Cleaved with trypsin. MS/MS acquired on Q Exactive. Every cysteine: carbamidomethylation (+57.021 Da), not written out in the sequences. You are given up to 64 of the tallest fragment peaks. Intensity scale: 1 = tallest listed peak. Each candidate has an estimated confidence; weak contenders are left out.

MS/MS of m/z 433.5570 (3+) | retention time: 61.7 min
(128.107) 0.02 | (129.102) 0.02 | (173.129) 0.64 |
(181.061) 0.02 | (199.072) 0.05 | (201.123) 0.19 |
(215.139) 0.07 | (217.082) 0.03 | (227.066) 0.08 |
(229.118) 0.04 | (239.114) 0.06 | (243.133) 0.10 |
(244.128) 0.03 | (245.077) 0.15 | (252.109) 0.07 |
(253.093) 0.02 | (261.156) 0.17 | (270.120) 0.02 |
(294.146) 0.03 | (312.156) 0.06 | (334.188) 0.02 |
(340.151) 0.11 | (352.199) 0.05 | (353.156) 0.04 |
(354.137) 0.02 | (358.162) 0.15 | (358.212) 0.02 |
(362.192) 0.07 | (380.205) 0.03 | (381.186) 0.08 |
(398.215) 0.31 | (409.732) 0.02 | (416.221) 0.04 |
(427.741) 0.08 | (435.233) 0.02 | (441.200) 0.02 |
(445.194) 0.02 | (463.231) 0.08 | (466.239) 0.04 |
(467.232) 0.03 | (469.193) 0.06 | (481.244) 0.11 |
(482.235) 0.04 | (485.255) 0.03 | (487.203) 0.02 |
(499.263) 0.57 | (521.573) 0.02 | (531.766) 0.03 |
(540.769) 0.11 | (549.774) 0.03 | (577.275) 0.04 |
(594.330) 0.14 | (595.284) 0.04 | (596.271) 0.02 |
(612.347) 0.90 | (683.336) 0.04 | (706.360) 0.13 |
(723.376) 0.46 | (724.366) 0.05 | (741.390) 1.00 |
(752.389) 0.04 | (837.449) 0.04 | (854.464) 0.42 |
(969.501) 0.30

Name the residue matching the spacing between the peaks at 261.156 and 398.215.
gap=137.059; residue=histidine (H); residue mass=137.059

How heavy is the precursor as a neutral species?
With 1.00728 as the proton mass, (m/z − 1.00728) × 3 = 1297.649 Da.

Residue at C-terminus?
K, that is, lysine.

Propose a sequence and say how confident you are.
1. SLEDLQ[+0.9840]LTHNK	0.99

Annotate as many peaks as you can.
261.156 [y2], 398.215 [y3], 499.263 [y4], 612.347 [y5], 741.390 [y6], 427.741 [y7^2], 969.501 [y8], 485.255 [y8^2], 549.774 [y9^2], 201.123 [b2], 445.194 [b4], 129.102 [y1-H2O], 244.128 [y2-NH3], 380.205 [y3-H2O], 381.186 [y3-NH3], 482.235 [y4-NH3], 594.330 [y5-H2O], 723.376 [y6-H2O], 724.366 [y6-NH3], 362.192 [y6-H2O^2], 837.449 [y7-NH3], 540.769 [y9-H2O^2], 312.156 [b3-H2O], 173.129 [a2], 215.139 [int. LT], 217.082 [int. ED-CO], 227.066 [int. ED-H2O], 229.118 [int. DL], 239.114 [int. TH], 243.133 [int. LE], 245.077 [int. ED], 252.109 [int. HN], 334.188 [int. LTH-H2O], 340.151 [int. LED-H2O], 352.199 [int. LTH], 353.156 [int. THN], 358.162 [int. LED], 466.239 [int. LTHN], 481.244 [int. Q[+0.9840]LTH], 487.203 [int. EDLQ[+0.9840]]

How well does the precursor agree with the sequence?
The m/z should be 433.5577 in theory, so the error is -1.7 ppm.